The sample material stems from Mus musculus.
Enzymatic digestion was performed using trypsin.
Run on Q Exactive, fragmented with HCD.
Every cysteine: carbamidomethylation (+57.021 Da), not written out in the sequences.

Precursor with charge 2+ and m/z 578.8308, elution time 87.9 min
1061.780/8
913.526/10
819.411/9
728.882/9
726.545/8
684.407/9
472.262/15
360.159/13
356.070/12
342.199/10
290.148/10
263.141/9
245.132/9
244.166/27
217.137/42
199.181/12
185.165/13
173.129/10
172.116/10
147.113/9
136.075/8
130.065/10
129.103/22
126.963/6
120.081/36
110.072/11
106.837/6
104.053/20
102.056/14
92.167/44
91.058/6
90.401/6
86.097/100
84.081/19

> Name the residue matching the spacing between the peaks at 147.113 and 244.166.
The separation is 97.053, consistent with proline (P) at residue mass 97.053.

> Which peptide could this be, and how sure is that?
MLDLLVPMPK
Estimated confidence: 0.99

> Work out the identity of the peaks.
84.081 → imm(K-NH3)
86.097 → imm(L/I)
104.053 → imm(M)
129.103 → y1-H2O
147.113 → y1
217.137 → a2
244.166 → y2
245.132 → b2
360.159 → b3
472.262 → y4
684.407 → y6